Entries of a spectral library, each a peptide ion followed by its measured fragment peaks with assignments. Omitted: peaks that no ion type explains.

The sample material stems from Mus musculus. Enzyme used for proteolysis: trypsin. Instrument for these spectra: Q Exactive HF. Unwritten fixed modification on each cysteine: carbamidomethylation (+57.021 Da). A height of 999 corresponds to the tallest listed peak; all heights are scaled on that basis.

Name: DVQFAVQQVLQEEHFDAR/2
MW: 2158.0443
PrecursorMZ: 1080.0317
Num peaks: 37
175.1194 108 y1
187.1078 346 a2
215.1028 264 b2
219.1131 60 int FA
228.1345 128 int VQ
246.1562 744 y2
248.1391 55 int QF-CO
276.1336 110 int QF
334.1395 65 int FDA
343.1613 652 b3
347.1716 128 int QFA
356.1955 69 int VQQ
361.1828 115 y3
490.2297 399 b4
508.2512 139 y4
533.2721 75 a5
543.2612 58 b5-H2O
544.2455 78 b5-NH3
561.2667 432 b5
645.3091 435 y5
660.3384 181 b6
774.3536 294 y6
788.3942 51 b7
903.3941 306 y7
916.4565 65 b8
1031.4559 370 y8
1126.5209 86 y9-H2O
1144.5389 999 y9
1243.6077 682 y10
1371.6653 480 y11
1481.7235 99 y12-H2O
1482.7067 333 y12-NH3
1499.7321 442 y12
1581.7700 61 y13-NH3
1598.7975 625 y13
1652.8057 129 y14-NH3
1669.8320 413 y14
Conf.: 99%